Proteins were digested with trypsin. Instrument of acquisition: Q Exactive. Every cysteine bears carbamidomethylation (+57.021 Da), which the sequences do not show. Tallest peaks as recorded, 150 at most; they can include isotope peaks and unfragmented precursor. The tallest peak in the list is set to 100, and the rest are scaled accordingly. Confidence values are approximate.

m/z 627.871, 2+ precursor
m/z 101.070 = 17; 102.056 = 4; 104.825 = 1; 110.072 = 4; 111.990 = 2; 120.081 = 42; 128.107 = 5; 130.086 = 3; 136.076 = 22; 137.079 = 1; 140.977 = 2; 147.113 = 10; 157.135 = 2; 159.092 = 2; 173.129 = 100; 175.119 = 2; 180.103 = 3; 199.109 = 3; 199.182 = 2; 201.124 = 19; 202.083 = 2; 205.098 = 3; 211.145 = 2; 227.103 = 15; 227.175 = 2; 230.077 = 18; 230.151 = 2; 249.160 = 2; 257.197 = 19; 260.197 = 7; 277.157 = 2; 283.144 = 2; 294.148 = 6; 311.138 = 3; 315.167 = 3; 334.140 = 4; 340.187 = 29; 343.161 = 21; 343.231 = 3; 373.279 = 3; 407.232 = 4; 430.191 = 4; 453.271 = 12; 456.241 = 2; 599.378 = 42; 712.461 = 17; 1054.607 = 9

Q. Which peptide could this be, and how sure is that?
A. TVNDILPELLK
Assignment confidence: 99%
Close rivals: none found

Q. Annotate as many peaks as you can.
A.
  147.11 y1 +K
  260.20 y2 +L
  373.28 y3 +L
  599.38 y5 +PE
  712.46 y6 +L
  1054.61 y9 +NDI
  201.12 b2 +TV
  315.17 b3 +N
  430.19 b4 +D
  130.09 y1-NH3
  173.13 a2
  199.11 internal PE-CO
  199.18 internal IL-CO
  202.08 internal ND-CO
  211.15 internal LP
  227.10 internal PE
  227.18 internal IL
  230.08 internal ND
  340.19 internal LPE
  343.16 internal NDI
  453.27 internal ILPE
  456.24 internal NDIL
  102.06 E immonium